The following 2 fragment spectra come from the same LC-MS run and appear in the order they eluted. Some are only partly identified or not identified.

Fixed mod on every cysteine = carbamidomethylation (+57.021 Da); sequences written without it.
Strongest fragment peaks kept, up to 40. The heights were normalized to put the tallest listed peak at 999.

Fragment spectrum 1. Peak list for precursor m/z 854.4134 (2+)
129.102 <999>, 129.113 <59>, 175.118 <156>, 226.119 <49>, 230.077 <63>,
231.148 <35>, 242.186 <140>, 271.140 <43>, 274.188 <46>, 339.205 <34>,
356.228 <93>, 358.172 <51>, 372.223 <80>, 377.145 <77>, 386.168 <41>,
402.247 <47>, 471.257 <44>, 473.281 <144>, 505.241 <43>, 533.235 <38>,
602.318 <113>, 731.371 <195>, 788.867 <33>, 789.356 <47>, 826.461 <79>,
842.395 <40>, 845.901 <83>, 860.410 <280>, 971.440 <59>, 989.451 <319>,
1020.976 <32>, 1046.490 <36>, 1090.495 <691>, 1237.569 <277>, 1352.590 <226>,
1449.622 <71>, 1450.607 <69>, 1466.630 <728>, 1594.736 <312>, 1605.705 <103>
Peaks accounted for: no ion series assigned
Leading candidate: unknown

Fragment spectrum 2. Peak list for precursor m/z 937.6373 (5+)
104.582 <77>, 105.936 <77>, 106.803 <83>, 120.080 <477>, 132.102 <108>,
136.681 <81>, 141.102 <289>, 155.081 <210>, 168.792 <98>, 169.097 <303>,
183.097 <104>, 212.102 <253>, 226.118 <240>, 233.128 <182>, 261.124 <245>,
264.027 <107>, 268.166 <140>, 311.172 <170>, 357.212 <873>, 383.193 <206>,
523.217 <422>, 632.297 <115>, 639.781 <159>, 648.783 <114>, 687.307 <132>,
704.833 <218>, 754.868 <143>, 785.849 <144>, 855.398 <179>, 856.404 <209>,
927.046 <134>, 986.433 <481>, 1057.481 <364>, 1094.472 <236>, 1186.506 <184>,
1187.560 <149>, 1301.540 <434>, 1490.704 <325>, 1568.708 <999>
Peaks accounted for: no ion series assigned
Leading candidate: no peptide assigned

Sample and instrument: enzyme=trypsin. MS instrument: Orbitrap Fusion Lumos.